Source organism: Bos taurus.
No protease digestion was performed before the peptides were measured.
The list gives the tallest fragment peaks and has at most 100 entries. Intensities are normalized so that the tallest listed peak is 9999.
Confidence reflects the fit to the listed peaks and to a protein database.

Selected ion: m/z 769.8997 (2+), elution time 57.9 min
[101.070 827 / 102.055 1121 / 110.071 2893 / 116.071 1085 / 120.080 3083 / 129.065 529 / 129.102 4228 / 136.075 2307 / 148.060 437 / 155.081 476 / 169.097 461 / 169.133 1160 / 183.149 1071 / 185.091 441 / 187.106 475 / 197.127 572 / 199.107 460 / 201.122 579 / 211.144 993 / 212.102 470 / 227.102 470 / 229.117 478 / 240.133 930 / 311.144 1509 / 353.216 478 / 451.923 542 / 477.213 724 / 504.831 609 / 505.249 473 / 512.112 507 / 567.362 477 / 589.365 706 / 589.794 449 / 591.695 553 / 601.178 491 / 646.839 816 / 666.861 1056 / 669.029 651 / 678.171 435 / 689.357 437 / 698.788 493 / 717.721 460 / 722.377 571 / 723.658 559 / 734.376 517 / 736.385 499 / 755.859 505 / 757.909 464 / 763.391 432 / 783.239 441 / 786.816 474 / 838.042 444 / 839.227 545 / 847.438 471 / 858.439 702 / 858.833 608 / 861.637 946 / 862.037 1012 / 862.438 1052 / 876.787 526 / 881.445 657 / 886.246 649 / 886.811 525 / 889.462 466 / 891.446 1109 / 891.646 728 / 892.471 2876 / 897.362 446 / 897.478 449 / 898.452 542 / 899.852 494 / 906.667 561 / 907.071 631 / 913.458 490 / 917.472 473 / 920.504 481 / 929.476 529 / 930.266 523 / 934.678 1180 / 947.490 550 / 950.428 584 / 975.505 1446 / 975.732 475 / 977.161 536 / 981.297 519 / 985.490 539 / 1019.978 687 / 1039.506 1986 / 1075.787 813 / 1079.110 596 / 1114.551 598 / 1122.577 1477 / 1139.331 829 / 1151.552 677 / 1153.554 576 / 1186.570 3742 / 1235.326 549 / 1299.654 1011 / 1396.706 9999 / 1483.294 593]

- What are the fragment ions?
  y(5)	589.37
y(8) +STD	892.47
y(9) +M(ox)	1039.51
y(10) +F	1186.57
y(11) +L	1299.65
y(12) +P	1396.71
y(13)(2+) +A	734.38
b(3) +AAP	240.13
b(4) +L	353.22
b(9)	950.43
y(2)-H2O	201.12
y(9)-CH4SO	975.51
y(10)-CH4SO	1122.58
int PLFM(ox)	505.25
imm(F)	120.08

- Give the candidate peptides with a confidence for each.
  AAPLFM(ox)STDLRTIS
P(correct): 99%

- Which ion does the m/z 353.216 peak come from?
  The m/z 353.216 peak is b(4), meaning the first 4 residues (AAPL), charge 1+.

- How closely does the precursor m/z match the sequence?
  Calc. m/z 769.8978, error +2.5 ppm.

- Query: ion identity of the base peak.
  Assignment for m/z 1396.706: y(12), i.e. the last 12 residues (PLFMSTDLRTIS), charge 1+.